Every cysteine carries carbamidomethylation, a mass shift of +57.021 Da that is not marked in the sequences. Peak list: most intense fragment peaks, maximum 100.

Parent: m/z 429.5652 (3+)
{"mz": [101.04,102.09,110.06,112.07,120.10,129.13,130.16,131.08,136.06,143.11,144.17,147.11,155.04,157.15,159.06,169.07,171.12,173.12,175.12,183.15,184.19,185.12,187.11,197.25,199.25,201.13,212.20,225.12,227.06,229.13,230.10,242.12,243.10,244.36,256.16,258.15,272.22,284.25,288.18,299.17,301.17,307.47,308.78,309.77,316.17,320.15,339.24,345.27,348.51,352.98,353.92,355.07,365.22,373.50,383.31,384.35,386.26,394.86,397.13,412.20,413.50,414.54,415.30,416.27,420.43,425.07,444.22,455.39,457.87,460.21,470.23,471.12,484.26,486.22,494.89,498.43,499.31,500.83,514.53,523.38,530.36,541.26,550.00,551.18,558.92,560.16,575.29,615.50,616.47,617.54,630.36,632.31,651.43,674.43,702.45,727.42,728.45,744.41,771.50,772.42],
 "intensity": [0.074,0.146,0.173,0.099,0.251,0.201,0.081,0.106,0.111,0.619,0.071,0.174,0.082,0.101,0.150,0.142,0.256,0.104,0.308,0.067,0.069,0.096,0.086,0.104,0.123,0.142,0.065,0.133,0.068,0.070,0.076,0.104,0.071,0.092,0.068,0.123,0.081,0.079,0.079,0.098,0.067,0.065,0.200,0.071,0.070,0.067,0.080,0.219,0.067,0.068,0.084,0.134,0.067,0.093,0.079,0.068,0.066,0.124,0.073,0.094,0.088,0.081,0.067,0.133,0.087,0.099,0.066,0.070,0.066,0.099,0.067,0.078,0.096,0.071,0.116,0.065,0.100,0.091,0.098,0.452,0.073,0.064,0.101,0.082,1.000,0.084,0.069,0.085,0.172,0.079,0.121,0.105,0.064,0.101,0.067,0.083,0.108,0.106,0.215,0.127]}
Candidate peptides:
  GLAGTVGDRDGLR (prob. 99%)
PTMs: none; Precursor mass error: -0.1 ppm; Explained intensity: 34%; Protein's organism: Toxoplasma gondii
Fragment matches: 143.11 (a2) | 157.15 (y1-H2O) | 171.12 (b2) | 175.12 (y1) | 242.12 (b3) | 288.18 (y2) | 299.17 (b4) | 345.27 (y3) | 394.86 (y7^2) | 444.22 (y8^2) | 460.21 (y4) | 494.89 (y9^2) | 499.31 (b6) | 523.38 (y10^2) | 558.92 (y11^2) | 615.50 (y12^2) | 616.47 (y5) | 617.54 (y5 13C)

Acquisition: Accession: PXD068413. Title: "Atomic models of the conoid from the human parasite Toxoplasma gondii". The sample was prepared from Toxoplasma gondii. Proteins were digested with trypsin. What were the spectra measured on? Orbitrap Eclipse. Fragment tolerance: 0.5 m/z.